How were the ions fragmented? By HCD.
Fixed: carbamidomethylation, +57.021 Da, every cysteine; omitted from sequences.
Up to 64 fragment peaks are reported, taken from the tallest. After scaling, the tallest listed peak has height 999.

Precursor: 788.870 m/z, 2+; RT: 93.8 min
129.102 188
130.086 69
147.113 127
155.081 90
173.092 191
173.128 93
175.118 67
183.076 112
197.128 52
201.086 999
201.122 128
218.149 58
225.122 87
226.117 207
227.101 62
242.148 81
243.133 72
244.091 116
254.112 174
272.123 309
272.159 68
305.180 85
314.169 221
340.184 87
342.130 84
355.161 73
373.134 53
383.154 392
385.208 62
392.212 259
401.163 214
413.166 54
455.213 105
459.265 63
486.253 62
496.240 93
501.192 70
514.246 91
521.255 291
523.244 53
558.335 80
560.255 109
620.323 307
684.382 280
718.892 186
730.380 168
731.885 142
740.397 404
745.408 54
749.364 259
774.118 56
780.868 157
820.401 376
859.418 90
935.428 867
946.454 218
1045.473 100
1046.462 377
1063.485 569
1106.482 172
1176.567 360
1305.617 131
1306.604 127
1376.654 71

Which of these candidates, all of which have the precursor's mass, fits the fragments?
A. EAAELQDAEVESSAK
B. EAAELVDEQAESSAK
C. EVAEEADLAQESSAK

A fits best.

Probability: 99%
Peak labels: 147.113: y1, 218.149: y2, 305.180: y3, 392.212: y4, 521.255: y5, 620.323: y6, 749.364: y7, 820.401: y8, 935.428: y9, 1063.485: y10, 1176.567: y11, 1305.617: y12, 1376.654: y13, 201.086: b2, 272.123: b3, 401.163: b4, 514.246: b5, 129.102: y1-H2O, 130.086: y1-NH3, 201.122: y2-NH3, 1045.473: y10-H2O, 1046.462: y10-NH3, 523.244: y10-H2O²⁺, 183.076: b2-H2O, 254.112: b3-H2O, 383.154: b4-H2O, 496.240: b5-H2O, 173.092: a2, 486.253: a5, 225.122: int. EL-H2O, 242.148: int. LQ, 243.133: int. EL, 244.091: int. QD, 314.169: int. AEL, 385.208: int. AAEL